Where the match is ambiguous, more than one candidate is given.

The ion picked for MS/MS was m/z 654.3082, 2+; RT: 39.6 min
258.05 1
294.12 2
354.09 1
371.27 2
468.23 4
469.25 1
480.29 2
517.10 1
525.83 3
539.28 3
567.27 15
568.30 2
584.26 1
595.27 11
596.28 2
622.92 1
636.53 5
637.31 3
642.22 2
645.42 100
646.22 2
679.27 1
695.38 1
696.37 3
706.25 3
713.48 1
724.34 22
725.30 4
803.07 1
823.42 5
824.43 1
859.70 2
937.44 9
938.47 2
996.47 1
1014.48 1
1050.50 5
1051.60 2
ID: QEINVEN[+0.9840]GEFK [very strong, 98%]
Modifications: deamidation on N7 | Elemental formula: C56H86N14O22 | Mass error: -1.7 ppm | Bonds covered: 7 of 10 | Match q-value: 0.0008 | From protein: PmbA protein (SAMN02745229_01035, A0A1M5WJE8) | Organism: Butyrivibrio fibrisolvens | Precursor neutral mass: 1306.602 Da | Residues the ladder does not order: Q1-E2, G8-E9, F10-K11
Fragment assignments: p-H2O++ 645.42 | y6 724.34 | b5-NH3 567.27 | y5 595.27 | y8 937.44 | y9 1050.50 | y7 823.42 | y6 M+1 725.30 | b4-NH3 468.23 | y6-H2O 706.25 | b6-NH3 696.37 | y9++ 525.83 | y2 294.12 | b5-NH3 M+1 568.30 | y8 M+1 938.47 | y4 480.29 | y5 M+1 596.28 | y9 M+1 1051.60 | y7 M+1 824.43 | b4-NH3 M+1 469.25 | b9 1014.48

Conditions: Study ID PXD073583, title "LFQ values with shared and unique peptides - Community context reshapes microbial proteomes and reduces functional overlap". Experimental condition: medium: YCFA medium. Protease: trypsin. The spectra were recorded with CID fragmentation. Expect fragment mass errors of up to 0.5 m/z.